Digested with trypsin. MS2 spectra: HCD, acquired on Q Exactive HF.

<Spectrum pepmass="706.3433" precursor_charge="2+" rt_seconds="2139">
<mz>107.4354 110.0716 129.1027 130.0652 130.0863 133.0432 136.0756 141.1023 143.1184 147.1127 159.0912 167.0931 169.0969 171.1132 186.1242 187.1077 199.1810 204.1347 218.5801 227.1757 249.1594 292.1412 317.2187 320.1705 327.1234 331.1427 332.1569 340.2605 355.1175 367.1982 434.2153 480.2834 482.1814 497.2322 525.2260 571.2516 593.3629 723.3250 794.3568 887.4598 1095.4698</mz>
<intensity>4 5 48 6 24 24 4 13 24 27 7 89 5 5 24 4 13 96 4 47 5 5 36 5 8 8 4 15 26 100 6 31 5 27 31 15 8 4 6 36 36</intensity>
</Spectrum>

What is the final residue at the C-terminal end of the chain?
Lysine (K)

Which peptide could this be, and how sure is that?
1) AVC[Carbamidomethyl]H[Carbamidomethyl]PTAWDLGK (good, 90%)

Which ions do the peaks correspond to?
y1 +K 147.11, y2 +G 204.13, y3 +L 317.22, y8 887.46, b2 +AV 171.11, b3 +C[Carbamidomethyl] 331.14, b4 +H[Carbamidomethyl] 525.23, b6 +PT 723.33, b7 +A 794.36, b9 +WD 1095.47, y1-H2O 129.10, y1-NH3 130.09, y2-H2O 186.12, y2-NH3 187.11, a2 143.12, a4 497.23, int. PTAWD 571.25, immonium H 110.07, immonium C(cam) 133.04, immonium W 159.09

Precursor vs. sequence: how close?
Since the calculated m/z is 706.3430, the error works out to +0.4 ppm.

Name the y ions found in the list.
y1, y2, y3 and y8.